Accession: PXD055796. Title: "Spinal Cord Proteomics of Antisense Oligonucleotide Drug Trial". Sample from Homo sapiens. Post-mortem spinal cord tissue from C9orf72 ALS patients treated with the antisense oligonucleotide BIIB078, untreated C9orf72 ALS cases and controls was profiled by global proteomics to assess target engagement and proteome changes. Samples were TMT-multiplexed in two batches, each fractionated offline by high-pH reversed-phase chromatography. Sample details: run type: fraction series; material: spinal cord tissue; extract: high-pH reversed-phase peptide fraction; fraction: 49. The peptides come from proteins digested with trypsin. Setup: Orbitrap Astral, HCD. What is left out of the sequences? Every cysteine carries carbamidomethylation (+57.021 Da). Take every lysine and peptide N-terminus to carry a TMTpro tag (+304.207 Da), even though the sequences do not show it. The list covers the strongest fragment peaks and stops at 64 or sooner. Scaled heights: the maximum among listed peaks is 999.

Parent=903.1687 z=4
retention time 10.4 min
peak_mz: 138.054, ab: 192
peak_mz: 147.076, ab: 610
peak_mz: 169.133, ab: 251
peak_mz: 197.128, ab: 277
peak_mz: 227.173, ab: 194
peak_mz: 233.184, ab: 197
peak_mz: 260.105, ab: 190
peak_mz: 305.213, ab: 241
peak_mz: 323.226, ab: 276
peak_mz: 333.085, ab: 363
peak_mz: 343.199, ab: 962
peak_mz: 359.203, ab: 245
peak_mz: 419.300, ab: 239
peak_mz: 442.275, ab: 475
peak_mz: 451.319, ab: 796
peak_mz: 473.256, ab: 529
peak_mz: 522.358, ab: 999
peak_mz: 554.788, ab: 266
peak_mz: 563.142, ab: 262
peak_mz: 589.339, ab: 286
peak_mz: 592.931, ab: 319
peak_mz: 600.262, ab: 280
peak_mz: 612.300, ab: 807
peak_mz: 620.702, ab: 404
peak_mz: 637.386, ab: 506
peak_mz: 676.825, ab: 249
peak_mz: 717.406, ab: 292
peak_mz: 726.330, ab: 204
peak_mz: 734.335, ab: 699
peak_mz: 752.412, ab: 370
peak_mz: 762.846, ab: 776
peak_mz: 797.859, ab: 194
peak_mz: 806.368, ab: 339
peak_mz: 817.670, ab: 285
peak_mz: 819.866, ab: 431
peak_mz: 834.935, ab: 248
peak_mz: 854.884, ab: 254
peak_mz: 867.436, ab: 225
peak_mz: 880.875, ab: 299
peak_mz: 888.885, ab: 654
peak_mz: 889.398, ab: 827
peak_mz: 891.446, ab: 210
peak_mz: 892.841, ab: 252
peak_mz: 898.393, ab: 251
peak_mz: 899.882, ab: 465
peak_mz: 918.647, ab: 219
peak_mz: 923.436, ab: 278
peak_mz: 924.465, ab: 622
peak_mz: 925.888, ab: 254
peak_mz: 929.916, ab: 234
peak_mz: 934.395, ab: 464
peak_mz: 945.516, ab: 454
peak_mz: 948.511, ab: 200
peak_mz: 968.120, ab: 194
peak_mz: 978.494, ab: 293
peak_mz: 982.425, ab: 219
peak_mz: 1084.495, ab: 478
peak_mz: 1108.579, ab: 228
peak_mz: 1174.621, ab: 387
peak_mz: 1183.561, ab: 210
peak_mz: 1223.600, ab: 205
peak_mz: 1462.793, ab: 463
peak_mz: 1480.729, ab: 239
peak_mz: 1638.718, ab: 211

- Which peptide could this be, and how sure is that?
  HFQIDYDEDGNCSLIISDVCGDDDAK
Conf.: 99%

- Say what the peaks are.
    227.17 int(LI)
  260.11 int(VC)
  305.21 whole tag
  333.09 int(CGD)
  359.20 b3(2+)
  442.28 b1
  451.32 y1
  473.26 b5(2+)
  522.36 y2
  554.79 b6(2+)
  589.34 b2
  612.30 b7(2+)
  637.39 y3
  676.83 b8(2+)
  717.41 b3
  734.34 b9(2+)
  752.41 y4
  762.85 b10(2+)
  819.87 b11(2+)
  867.44 y5
  899.88 b12(2+)
  924.47 y6
  934.40 b13-18(2+)
  945.52 b5
  1084.50 y7
  1108.58 b6
  1183.56 y8
  1223.60 b7
  1638.72 b11

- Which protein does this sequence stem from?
  Myosin light chain kinase, smooth muscle (MYLK, Q15746), residues 1854 to 1879.

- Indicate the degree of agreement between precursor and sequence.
  Calculation gives m/z 903.1706, hence an error of -2.1 ppm.

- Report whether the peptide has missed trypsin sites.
  Count: 0.